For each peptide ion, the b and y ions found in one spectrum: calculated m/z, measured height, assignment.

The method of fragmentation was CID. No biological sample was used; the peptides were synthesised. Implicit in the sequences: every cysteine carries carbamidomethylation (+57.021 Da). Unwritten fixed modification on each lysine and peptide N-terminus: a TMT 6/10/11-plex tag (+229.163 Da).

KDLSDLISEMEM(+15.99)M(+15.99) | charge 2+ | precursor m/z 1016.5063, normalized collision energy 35
#1 313.089|71 [y2]
#2 573.172|107 [y4]
#3 587.428|107 [b1]
#4 622.387|250 [b7(2+)]
#5 702.214|500 [y5]
#6 730.424|535 [b9(2+)]
#7 789.246|143 [y6]
#8 795.944|428 [b10(2+)]
#9 815.539|107 [b3]
#10 860.466|999 [b11(2+)]
#11 902.571|820 [b4]
#12 933.983|535 [b12(2+)]
#13 1017.598|178 [b5]
#14 1130.682|321 [b6]
#15 1243.766|785 [b7]
#16 1330.557|143 [y11]
#17 1459.841|250 [b9]
#18 1590.881|178 [b10]
#19 1719.924|178 [b11]

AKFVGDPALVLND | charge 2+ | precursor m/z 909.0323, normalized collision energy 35
#1 301.207|10 [b1]
#2 361.172|20 [y3]
#3 460.240|10 [y4]
#4 538.829|659 [b6(2+)]
#5 573.324|50 [y5]
#6 587.355|50 [b7(2+)]
#7 622.874|280 [b8(2+)]
#8 644.361|10 [y6]
#9 658.465|30 [b2]
#10 679.416|729 [b9(2+)]
#11 728.950|999 [b10(2+)]
#12 741.414|270 [y7]
#13 758.932|20 [y12(2+)]
#14 785.492|460 [b11(2+)]
#15 805.534|90 [b3]
#16 842.514|370 [b12(2+)]
#17 856.441|130 [y8]
#18 961.624|30 [b5]
#19 1012.531|10 [y10]
#20 1076.651|669 [b6]
#21 1244.740|60 [b8]
#22 1357.824|60 [b9]
#23 1456.893|50 [b10]
#24 1569.977|20 [b11]

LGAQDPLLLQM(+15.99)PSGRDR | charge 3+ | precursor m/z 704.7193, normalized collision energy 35
#1 714.398|999 [b5]
#2 885.452|67 [y16(2+)]
#3 924.535|67 [b7]
#4 969.519|333 [b16(2+)]

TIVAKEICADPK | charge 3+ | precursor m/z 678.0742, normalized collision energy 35
#1 331.218|30 [b1]
#2 376.276|40 [y1]
#3 444.302|30 [b2]
#4 473.328|869 [y2]
#5 486.336|30 [b5(2+)]
#6 543.370|30 [b3]
#7 550.858|180 [b6(2+)]
#8 588.355|20 [y3]
#9 607.400|100 [b7(2+)]
#10 614.407|20 [b4]
#11 659.393|30 [y4]
#12 687.415|60 [b8(2+)]
#13 709.908|10 [y8(2+)]
#14 722.934|50 [b9(2+)]
#15 745.426|30 [y9(2+)]
#16 780.447|999 [b10(2+)]
#17 794.960|40 [y10(2+)]
#18 819.423|40 [y5]
#19 851.502|40 [y11(2+)]
#20 932.507|20 [y6]
#21 1559.887|20 [b10]

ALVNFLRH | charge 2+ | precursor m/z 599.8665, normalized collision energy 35
#1 301.207|120 [b1]
#2 312.178|20 [y2]
#3 414.291|140 [b2]
#4 425.262|20 [y3]
#5 513.360|170 [b3]
#6 522.332|999 [b7(2+)]
#7 572.330|90 [y4]
#8 627.403|150 [b4]
#9 686.373|100 [y5]
#10 774.471|210 [b5]
#11 785.442|110 [y6]
#12 887.555|220 [b6]
#13 898.526|140 [y7]
#14 1043.656|170 [b7]

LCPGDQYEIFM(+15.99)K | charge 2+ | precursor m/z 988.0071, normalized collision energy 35
#1 343.254|140 [b1]
#2 376.276|130 [y1]
#3 503.285|350 [b2]
#4 523.311|30 [y2]
#5 600.338|10 [b3]
#6 657.359|30 [b4]
#7 670.380|90 [y3]
#8 688.342|10 [y9(2+)]
#9 736.868|10 [y10(2+)]
#10 772.386|999 [b5]
#11 783.464|110 [y4]
#12 816.884|100 [y11(2+)]
#13 900.445|100 [b6]
#14 912.506|120 [y5]
#15 1063.508|60 [b7]
#16 1075.570|60 [y6]
#17 1192.551|170 [b8]
#18 1203.628|480 [y7]
#19 1305.635|210 [b9]
#20 1318.655|20 [y8]
#21 1375.677|20 [y9]
#22 1452.703|140 [b10]
#23 1472.729|400 [y10]
#24 1599.739|60 [b11]
#25 1632.760|130 [y11]

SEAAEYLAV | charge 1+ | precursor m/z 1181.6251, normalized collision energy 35
#1 446.245|70 [b2]
#2 517.282|90 [b3]
#3 588.319|130 [b4]
#4 717.362|509 [b5]
#5 880.425|789 [b6]
#6 993.509|999 [b7]
#7 1064.546|909 [b8]

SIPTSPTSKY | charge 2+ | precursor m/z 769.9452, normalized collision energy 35
#1 412.739|60 [y5(2+)]
#2 430.286|519 [b2]
#3 539.339|120 [y2]
#4 555.306|20 [y8(2+)]
#5 626.371|110 [y3]
#6 628.387|130 [b4]
#7 679.408|679 [b9(2+)]
#8 715.419|230 [b5]
#9 727.419|40 [y4]
#10 824.472|529 [y5]
#11 911.504|210 [y6]
#12 913.519|60 [b7]
#13 1000.551|60 [b8]
#14 1012.551|90 [y7]
#15 1109.604|999 [y8]

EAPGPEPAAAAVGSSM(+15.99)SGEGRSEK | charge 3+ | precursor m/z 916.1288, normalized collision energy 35
#1 359.213|154 [b1]
#2 403.240|154 [y5(2+)]
#3 430.250|307 [b2]
#4 810.419|307 [b6]
#5 968.983|307 [y18(2+)]
#6 1082.031|77 [y20(2+)]
#7 1159.068|999 [y22(2+)]
#8 1186.055|154 [b23(2+)]
#9 1194.587|230 [y23(2+)]

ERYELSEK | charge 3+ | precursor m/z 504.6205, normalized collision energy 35
#1 188.642|20 [y1(2+)]
#2 258.161|130 [b2(2+)]
#3 339.692|50 [b3(2+)]
#4 359.213|70 [b1]
#5 376.276|440 [y1]
#6 404.214|480 [b4(2+)]
#7 417.742|30 [y5(2+)]
#8 460.756|150 [b5(2+)]
#9 515.314|30 [b2]
#10 568.793|180 [b7(2+)]
#11 577.324|470 [y7(2+)]
#12 592.350|470 [y3]
#13 678.377|999 [b3]
#14 705.434|270 [y4]
#15 807.420|20 [b4]
#16 834.477|40 [y5]
#17 920.504|30 [b5]
#18 997.540|40 [y6]
#19 1136.578|20 [b7]

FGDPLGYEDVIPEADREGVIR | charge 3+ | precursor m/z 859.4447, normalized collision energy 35
#1 365.222|120 [y6(2+)]
#2 377.239|30 [b1]
#3 434.260|20 [b2]
#4 444.293|40 [y4]
#5 458.254|30 [y8(2+)]
#6 522.775|10 [y9(2+)]
#7 549.287|509 [b3]
#8 571.302|80 [y10(2+)]
#9 573.336|30 [y5]
#10 627.844|20 [y11(2+)]
#11 646.340|10 [b4]
#12 677.378|320 [y12(2+)]
#13 729.437|40 [y6]
#14 734.891|40 [y13(2+)]
#15 759.424|60 [b5]
#16 816.445|60 [b6]
#17 844.464|30 [y7]
#18 909.455|30 [y16(2+)]
#19 915.501|10 [y8]
#20 979.509|30 [b7]
#21 1002.499|10 [b16(2+)]
#22 1014.523|999 [y18(2+)]
#23 1067.021|50 [b17(2+)]
#24 1072.037|10 [y19(2+)]
#25 1095.531|10 [b18(2+)]
#26 1100.548|60 [y20(2+)]
#27 1108.551|30 [b8]
#28 1141.596|30 [y10]
#29 1145.065|30 [b19(2+)]
#30 1201.608|80 [b20(2+)]
#31 1223.578|90 [b9]
#32 1322.647|20 [b10]
#33 1435.731|40 [b11]
#34 1847.890|30 [b15]

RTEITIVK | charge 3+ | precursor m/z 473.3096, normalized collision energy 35
#1 188.642|30 [y1(2+)]
#2 193.639|40 [b1(2+)]
#3 238.176|20 [y2(2+)]
#4 244.163|40 [b2(2+)]
#5 294.718|200 [y3(2+)]
#6 308.684|559 [b3(2+)]
#7 345.242|20 [y4(2+)]
#8 365.226|130 [b4(2+)]
#9 376.276|999 [y1]
#10 386.271|80 [b1]
#11 401.784|140 [y5(2+)]
#12 415.750|559 [b5(2+)]
#13 466.305|80 [y6(2+)]
#14 475.344|20 [y2]
#15 487.319|20 [b2]
#16 516.829|10 [y7(2+)]
#17 521.827|300 [b7(2+)]
#18 588.428|350 [y3]
#19 616.362|80 [b3]
#20 689.476|210 [y4]
#21 729.446|60 [b4]
#22 802.560|140 [y5]
#23 830.493|80 [b5]
#24 931.603|20 [y6]
#25 943.577|80 [b6]
#26 1042.646|30 [b7]